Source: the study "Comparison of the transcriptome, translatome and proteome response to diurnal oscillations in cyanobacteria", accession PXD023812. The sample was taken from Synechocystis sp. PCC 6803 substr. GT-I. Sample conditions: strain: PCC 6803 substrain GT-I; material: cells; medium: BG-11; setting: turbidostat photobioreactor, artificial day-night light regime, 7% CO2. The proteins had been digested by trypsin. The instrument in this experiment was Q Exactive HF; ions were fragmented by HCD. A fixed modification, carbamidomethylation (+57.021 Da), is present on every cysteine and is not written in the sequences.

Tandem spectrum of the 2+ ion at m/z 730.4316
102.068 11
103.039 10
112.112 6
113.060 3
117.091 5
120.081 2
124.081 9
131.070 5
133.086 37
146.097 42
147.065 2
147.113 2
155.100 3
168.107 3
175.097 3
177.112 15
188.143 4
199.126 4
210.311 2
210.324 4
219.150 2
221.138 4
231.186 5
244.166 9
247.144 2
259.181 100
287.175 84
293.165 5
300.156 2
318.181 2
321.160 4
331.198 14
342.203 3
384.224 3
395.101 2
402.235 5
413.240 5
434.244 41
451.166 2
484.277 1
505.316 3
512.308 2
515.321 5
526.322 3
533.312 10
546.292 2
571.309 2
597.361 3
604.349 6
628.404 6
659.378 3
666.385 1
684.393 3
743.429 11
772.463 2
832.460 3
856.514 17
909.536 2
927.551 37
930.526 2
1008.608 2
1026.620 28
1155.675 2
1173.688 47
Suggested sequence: (+26)-IFFVAIDLLASPK
ID confidence: 0.80
Also possible: other, 0.20
Assigned peaks:
y1: 147.113
y2: 244.166
y3: 331.198
y4: 402.235
y5: 515.321
y6: 628.404
y7: 743.429
y8: 856.514
y9: 927.551
y10: 1026.620
y11: 1173.688
b2: 287.175
b3: 434.244
b4: 533.312
b5: 604.349
b7: 832.460
y4-H2O: 384.224
y9-H2O: 909.536
y10-H2O: 1008.608
y11-H2O: 1155.675
a1: 112.112
a2: 259.181
a4: 505.316
internal FV-CO: 219.150
internal FV: 247.144
internal AID: 300.156
internal FVA: 318.181
internal IDL: 342.203
internal AIDL: 413.240
imm. F: 120.081